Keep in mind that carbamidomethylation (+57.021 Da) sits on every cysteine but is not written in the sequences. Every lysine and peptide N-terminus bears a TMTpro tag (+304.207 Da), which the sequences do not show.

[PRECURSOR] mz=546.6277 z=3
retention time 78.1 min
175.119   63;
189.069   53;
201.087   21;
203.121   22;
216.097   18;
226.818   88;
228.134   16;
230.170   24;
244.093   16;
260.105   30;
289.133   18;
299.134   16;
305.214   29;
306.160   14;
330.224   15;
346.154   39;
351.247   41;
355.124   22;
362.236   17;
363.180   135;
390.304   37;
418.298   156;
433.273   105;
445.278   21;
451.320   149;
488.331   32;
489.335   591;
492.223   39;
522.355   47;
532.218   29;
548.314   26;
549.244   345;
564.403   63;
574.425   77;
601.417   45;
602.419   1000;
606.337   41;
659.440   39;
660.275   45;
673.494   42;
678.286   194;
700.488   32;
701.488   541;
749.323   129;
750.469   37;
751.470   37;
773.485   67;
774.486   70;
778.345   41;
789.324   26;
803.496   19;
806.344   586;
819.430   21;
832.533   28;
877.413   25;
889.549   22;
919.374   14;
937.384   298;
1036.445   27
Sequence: LALVMGAEGEGMR [very high, 99%]
Mods: only the fixed ones; Elemental formula: C63[13C]7H121N17[15N]2O21S2; Intensity explained: 80%; Cleavages seen: 12 of 12; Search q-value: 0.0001; Precursor neutral mass: 1636.861 Da; Order taken from the database: none
Marked peaks: 602.419: b3+, 489.335: b2+, 806.344: y8+, 701.488: b4+, 549.244: y5+, 937.384: y9+, 678.286: y6+, 418.298: b1+, 363.180: y3+, 749.323: y7+, 574.425: a3+, 175.119: y1+, 189.069: internal MG, 660.275: y6-H2O+, 673.494: a4+, 492.223: y4+, 346.154: y3-NH3+, 390.304: a1+, 260.105: internal MGA, 532.218: y5-NH3+, 305.214: intact tag, 832.533: b5+, 1036.445: y10+, 789.324: y8-NH3+, 889.549: b6+, 201.087: internal AE, 289.133: y2-NH3+, 244.093: internal GEG, 306.160: y2+, 919.374: y9-H2O+

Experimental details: Proteins were proteolysed with trypsin. Tandem mass spectra were obtained on Orbitrap Fusion Lumos.